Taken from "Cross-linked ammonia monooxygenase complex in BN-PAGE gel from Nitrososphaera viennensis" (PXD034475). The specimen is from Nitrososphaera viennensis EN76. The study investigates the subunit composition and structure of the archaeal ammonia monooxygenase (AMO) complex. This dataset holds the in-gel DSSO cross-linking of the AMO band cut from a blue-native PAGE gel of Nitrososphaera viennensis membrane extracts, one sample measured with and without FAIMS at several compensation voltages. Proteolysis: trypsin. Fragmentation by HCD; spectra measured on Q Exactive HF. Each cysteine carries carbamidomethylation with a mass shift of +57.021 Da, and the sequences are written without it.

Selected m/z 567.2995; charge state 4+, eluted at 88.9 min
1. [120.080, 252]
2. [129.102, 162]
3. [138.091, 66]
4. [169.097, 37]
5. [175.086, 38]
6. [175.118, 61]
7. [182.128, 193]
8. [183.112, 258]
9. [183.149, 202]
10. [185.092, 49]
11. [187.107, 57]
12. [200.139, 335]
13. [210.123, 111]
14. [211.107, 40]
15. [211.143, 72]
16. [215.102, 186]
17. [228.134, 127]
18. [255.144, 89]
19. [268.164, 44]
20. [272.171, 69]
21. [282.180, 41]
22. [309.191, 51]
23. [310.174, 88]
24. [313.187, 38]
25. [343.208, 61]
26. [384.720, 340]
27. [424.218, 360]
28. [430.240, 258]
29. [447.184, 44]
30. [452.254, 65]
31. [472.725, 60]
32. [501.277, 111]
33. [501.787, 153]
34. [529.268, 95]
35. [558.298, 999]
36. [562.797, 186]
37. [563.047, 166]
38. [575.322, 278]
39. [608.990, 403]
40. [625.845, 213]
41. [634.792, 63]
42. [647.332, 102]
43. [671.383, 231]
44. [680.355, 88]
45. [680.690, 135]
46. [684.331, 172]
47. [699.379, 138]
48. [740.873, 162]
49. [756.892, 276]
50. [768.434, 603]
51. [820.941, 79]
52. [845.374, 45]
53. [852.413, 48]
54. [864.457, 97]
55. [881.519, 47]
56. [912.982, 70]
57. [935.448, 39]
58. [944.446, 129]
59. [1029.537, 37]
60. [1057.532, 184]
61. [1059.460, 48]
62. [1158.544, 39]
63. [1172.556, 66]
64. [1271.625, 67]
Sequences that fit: not identified
Measured neutral mass: 2265.169 Da